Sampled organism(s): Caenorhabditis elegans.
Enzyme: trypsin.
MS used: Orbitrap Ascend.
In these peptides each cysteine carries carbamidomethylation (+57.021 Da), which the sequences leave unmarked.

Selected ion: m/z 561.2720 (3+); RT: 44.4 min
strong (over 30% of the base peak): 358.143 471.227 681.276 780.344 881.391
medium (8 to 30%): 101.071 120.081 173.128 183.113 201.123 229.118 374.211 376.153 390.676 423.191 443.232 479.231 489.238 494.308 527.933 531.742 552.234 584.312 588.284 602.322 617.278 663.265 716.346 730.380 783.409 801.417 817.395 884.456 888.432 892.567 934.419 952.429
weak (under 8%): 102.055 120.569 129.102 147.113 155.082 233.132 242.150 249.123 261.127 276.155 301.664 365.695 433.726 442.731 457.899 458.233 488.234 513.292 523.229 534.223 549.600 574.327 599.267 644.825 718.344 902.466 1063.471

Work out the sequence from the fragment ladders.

Precursor record: m/z 561.2720 | charge 3+ | neutral mass 1680.794 Da.

y series, read from the C-terminus, starting from water plus a proton (19.018):
y1 147.113: +128.095 = K
y2 276.155: +129.042 = E
y3 423.191: +147.036 = M(+15.99)
y4 552.234: +129.043 = E
y5 681.276: +129.042 = E
y6 780.344: +99.068 = V
y7 881.391: +101.047 = T
y8 952.429: +71.038 = A
From: last y ion; to: whole peptide (MH+); difference: 729.37 = a gap that this step does not resolve

b series, N-terminal end first, starting from the mass of a proton (1.007):
b2 229.118: +228.111 = a gap, perhaps D + L/I, or E + V, or M + P
b3 376.153: +147.035 = M(+15.99)
b4 489.238: +113.085 = L/I
b5 602.322: +113.084 = L/I
b6 730.380: +128.058 = Q
b7 801.417: +71.037 = A
b8 902.466: +101.049 = T

That gives [gap 228.111]M[+15.9949]LLQATVEEM[+15.9949]EK; these steps do not settle the rest. Leu and Ile weigh the same, so both are written L.

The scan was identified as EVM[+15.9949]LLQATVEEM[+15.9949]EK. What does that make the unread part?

Gap 228.111 -> EV (228.111)
Its calculated mass is 1680.795 Da, and the precursor gives 1680.794.

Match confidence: secure, 99%
Marked peaks: y1 = 147.113, y2 = 276.155, y3 = 423.191, y4 = 552.234, y5 = 681.276, y6 = 780.344, y6²⁺ = 390.676, y7 = 881.391, y8 = 952.429, b2 = 229.118, b3 = 376.153, b4 = 489.238, b5 = 602.322, b6 = 730.380, b7 = 801.417, b8 = 902.466, y1-H2O = 129.102, y4-CH4SO = 488.234, y4-H2O = 534.223, y5-CH4SO = 617.278, y5-H2O = 663.265, y6-CH4SO = 716.346, y7-CH4SO = 817.395, y8-CH4SO = 888.432, y8-H2O = 934.419, y9-H2O²⁺ = 531.742, y10-H2O²⁺ = 588.284, y11-H2O²⁺ = 644.825, y12-H2O²⁺ = 718.344, b3-H2O = 358.143, b4-H2O = 471.227, b5-H2O = 584.312, b7-H2O = 783.409, b8-H2O = 884.456, a1 = 102.055, a2 = 201.123, a5 = 574.327, int. M[+15.9949]L-CO = 233.132, int. LQ = 242.150, int. M[+15.9949]L = 261.127, int. M[+15.9949]LL = 374.211, imm Q = 101.071